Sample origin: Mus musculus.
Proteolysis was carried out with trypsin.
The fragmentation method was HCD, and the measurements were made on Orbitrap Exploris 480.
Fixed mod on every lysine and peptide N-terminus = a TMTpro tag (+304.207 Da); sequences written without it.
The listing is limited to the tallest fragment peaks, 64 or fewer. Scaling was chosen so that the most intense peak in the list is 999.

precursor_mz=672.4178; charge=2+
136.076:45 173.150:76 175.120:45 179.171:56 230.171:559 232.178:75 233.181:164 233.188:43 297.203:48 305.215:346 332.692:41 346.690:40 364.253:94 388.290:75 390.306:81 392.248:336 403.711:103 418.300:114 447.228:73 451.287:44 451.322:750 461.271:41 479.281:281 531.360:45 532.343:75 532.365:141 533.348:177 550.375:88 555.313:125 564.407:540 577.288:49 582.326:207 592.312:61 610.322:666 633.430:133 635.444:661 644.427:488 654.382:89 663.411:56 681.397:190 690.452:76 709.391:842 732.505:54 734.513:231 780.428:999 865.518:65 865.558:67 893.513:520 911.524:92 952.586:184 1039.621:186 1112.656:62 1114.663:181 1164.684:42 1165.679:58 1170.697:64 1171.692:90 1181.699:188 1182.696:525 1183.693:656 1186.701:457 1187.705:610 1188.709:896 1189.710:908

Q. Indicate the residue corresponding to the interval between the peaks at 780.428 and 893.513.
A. The gap comes to 113.085. The residue that fits is leucine or isoleucine (L/I), residue mass 113.084.

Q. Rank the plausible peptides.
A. SSMVALK (near certain)

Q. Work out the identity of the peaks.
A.
cleaved tag: 305.215
a1: 364.253
b1: 392.248
a2: 451.287
y1: 451.322
b2-18: 461.271
b2: 479.281
y2: 564.407
a3: 582.326
b3-18: 592.312
b3: 610.322
y3: 635.444
prec-18^2+: 663.411
a4: 681.397
b4: 709.391
y4: 734.513
b5: 780.428
a6: 865.518
y5: 865.558
b6: 893.513
y6: 952.586

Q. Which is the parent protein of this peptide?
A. Girdin (Ccdc88a, Q5SNZ0), residues 1461 to 1467; the same sequence is also encoded elsewhere (other genes: 1).

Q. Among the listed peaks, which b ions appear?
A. b1, b2, b3, b4, b5 and b6.